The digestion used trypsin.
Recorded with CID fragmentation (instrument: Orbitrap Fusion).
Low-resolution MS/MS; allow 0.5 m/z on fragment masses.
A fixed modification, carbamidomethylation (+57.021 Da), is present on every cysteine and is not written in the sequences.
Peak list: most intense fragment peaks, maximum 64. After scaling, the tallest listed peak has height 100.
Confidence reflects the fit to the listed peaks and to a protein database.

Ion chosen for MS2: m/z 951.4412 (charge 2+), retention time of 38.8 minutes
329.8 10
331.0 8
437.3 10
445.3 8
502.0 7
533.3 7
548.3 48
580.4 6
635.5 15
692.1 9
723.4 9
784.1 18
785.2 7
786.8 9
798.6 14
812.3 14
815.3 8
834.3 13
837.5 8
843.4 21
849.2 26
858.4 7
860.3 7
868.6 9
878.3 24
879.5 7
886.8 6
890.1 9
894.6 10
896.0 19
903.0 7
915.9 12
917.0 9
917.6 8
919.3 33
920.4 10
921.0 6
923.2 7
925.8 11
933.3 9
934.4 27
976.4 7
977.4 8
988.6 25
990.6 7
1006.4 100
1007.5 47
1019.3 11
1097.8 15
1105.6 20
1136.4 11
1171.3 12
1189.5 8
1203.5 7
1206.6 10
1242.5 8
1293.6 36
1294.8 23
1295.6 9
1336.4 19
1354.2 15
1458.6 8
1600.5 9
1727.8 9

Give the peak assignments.
mz,ion
548.3,y5
858.4,y17++
878.3,b9-H2O
879.5,b9-H2O 13C
915.9,y18++
919.3,y9
920.4,y9 13C
1006.4,y10
1007.5,y10 13C
1105.6,y11
1136.4,b12-H2O
1189.5,y12-NH3
1206.6,y12
1293.6,y13
1336.4,b14-H2O
1727.8,b18

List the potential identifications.
ADGSDYSTVSGNSISGTQR
Match probability: 0.99

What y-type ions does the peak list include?
y5, y9, y10, y11, y12, y13, y17 and y18.